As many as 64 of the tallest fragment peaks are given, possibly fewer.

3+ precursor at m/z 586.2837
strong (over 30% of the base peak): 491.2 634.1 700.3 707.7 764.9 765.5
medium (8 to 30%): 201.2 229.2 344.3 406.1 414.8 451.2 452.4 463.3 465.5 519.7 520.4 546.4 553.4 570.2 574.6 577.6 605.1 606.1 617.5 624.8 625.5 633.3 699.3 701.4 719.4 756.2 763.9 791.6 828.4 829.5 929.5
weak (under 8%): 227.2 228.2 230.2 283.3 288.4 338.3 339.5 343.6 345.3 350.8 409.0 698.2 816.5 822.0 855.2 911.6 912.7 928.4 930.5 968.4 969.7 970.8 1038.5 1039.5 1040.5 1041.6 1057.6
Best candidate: DLDFPMPIQFTNYR (prob. 99%)
Mods: none
Calculated monoisotopic mass: 1755.8290 Da
Backbone bonds with an ion: 9 of 13
Stretches of unproven order: D1-L2, P5-M6, T11-N12, Y13-R14
Labelled peaks: 201.2 = a2; 229.2 = b2; 338.3 = y2; 344.3 = b3; 350.8 = y5++; 409.0 = b7++; 414.8 = y6++; 465.5 = b8++; 491.2 = b4; 519.7 = y8++; 553.4 = y4; 570.2 = b5-H2O; 624.8 = y10-H2O++; 634.1 = y10++; 700.3 = y5; 701.4 = y5 iso1; 707.7 = y11++; 719.4 = b6; 764.9 = y12++; 816.5 = b7; 828.4 = y6; 829.5 = y6 iso1; 911.6 = b8-H2O; 912.7 = b8-H2O iso1; 929.5 = b8; 930.5 = b8 iso1; 1038.5 = y8; 1039.5 = b9-H2O; 1040.5 = b9-NH3; 1041.6 = b9-NH3 iso1; 1057.6 = b9

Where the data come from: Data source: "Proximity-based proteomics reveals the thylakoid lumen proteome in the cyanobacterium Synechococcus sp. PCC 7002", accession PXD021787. Species listed for the study: Synechococcus sp. and Picosynechococcus sp. PCC 7002. Conditions of this sample: strain: PCC 7002; material: cells; medium: A+ medium, 37 °C, continuous light; treatment: biotin-phenol 2.5 mM 30 min then H2O2 10 mM 1 min (APEX2 labelling); extract: streptavidin enrichment of biotinylated proteins, on-bead trypsin digest. Proteins were subjected to digestion with trypsin. Analysis was carried out on Q Exactive HF-X. Fragment masses are of low resolution, good to about 0.5 m/z.